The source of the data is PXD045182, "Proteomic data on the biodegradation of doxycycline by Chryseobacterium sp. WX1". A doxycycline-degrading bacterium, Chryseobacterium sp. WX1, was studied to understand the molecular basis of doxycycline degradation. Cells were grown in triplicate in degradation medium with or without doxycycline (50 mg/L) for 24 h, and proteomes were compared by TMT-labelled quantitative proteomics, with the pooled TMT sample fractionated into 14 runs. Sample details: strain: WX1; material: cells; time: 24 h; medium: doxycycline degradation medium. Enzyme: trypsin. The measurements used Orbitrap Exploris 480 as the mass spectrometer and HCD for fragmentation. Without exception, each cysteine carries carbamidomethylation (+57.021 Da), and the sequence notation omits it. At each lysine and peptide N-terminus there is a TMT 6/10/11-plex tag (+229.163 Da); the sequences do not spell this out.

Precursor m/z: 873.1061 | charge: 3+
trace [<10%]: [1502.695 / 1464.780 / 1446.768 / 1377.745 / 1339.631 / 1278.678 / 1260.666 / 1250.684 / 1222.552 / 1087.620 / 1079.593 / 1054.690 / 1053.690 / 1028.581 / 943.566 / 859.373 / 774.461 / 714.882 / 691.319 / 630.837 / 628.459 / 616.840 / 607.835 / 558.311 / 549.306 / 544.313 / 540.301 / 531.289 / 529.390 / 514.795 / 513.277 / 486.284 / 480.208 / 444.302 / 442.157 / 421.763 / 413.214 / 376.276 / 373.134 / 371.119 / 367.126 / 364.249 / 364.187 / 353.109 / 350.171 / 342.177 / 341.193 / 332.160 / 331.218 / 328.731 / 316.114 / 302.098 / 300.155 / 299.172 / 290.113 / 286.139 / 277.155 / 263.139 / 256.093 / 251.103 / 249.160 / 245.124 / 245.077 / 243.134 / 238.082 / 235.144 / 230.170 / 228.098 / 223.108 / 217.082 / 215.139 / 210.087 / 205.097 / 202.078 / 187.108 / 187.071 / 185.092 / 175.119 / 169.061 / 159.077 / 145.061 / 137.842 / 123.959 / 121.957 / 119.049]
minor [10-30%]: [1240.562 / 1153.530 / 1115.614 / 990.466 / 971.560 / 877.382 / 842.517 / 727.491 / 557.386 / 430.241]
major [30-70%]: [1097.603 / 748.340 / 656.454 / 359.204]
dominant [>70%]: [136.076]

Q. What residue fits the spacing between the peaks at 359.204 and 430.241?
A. It works out to 71.037, which fits alanine (A) (residue mass 71.037).

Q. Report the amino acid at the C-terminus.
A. Arginine, symbol R.

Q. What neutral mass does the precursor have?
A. The neutral mass is 2616.296 Da, from (m/z − 1.00728) × 3.

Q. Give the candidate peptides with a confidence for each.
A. TLLVADEGSYVSYLEGCTAPSR
P(correct): 0.85
Lower-ranked matches: TLVIADEGSYVSYLEGCTAPSR (0.15)
The fragments do not clearly separate these candidates.

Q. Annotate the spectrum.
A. 136.076 is imm. Y; 656.454 is b4+; 748.340 is y7+; 1097.603 is b9-H2O+; 359.204 is y3+; 1240.562 is y11+; 842.517 is b6+; 877.382 is y8+; 557.386 is b3+; 1115.614 is b9+; 727.491 is b5+; 990.466 is y9+; 1153.530 is y10+; 971.560 is b7+; 430.241 is y4+; 1028.581 is b8+; 342.177 is y3-NH3+; 175.119 is y1+; 444.302 is b2+; 1339.631 is y12+; 332.160 is internal SYV-H2O; 245.077 is internal DE; 531.289 is y5+; 223.108 is internal SY-CO; 691.319 is y6+; 251.103 is internal SY; 1278.678 is b10+; 1260.666 is b10-H2O+; 187.071 is internal AD; 1446.768 is b12-H2O+; 235.144 is internal YV-CO; 316.114 is internal ADE; 302.098 is internal DEG; 1087.620 is a9+; 1377.745 is b11+; 249.160 is internal YL-CO; 230.170 is tag ion; 331.218 is b1+; 243.134 is internal LE; 859.373 is y8-H2O+; 350.171 is internal SYV; 277.155 is internal YL; 286.139 is internal VAD; 187.108 is internal VS; 1222.552 is y11-H2O+; 1250.684 is a10+; 364.187 is internal SYL; 513.277 is y5-H2O+; 413.214 is y4-NH3+; 341.193 is y3-H2O+; 1464.780 is b12+; 373.134 is internal ADEG; 263.139 is internal YV; 1502.695 is y13+; 529.390 is a3+; 215.139 is internal LE-CO; 185.092 is internal PS; 245.124 is y2-NH3+; 300.155 is internal LEG; 628.459 is a4+; 943.566 is a7+; 217.082 is internal DE-CO; 145.061 is internal GS; 159.077 is internal AD-CO

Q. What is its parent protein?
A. Fe-S cluster assembly protein SufB (sufB, A0A411DRQ0, Chryseobacterium indologenes), residues 225 to 246.

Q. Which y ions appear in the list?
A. y1, y3, y4, y5, y6, y7, y8, y9, y10, y11, y12 and y13.